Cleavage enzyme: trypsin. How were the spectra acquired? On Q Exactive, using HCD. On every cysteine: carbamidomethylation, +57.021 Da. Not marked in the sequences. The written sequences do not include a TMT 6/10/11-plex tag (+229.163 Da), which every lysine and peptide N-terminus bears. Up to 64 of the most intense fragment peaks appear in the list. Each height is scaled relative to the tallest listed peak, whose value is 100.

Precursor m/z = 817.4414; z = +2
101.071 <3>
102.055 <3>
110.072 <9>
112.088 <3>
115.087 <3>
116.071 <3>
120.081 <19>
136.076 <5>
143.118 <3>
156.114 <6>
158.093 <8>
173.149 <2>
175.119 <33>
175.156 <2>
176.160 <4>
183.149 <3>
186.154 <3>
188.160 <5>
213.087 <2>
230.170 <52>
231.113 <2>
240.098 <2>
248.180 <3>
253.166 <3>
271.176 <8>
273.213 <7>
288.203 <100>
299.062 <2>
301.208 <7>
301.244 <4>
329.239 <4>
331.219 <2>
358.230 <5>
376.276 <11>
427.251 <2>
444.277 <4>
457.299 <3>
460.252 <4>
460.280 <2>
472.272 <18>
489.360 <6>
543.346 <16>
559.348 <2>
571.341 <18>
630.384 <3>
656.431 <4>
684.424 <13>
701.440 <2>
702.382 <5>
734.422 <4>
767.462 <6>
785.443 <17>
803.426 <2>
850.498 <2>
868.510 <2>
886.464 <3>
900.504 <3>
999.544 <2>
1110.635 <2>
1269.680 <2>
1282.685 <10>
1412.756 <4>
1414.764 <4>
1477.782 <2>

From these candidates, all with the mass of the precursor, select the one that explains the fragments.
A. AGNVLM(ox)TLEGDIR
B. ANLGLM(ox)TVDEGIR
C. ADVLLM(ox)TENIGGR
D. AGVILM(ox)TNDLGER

AGNVLM(ox)TLEGDIR, listed as A. Series b and y, matched ions: 10 for A, 3 for B, 2 for C and 4 for D.

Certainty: almost certain
Explained peaks:
mz,ion
175.119,y1
288.203,y2
460.252,y4
702.382,y6
803.426,y7
301.208,b1
358.230,b2
472.272,b3
571.341,b4
684.424,b5
158.093,y1-NH3
271.176,y2-NH3
886.464,y8-CH4SO
999.544,y9-CH4SO
1269.680,y12-CH4SO
767.462,b6-CH4SO
868.510,b7-CH4SO
1110.635,b9-CH4SO
1282.685,b11-CH4SO
273.213,a1
444.277,a3
543.346,a4
656.431,a5
785.443,precursor-CH4SO++
102.055,immonium E
112.088,immonium R-NH3
230.170,whole tag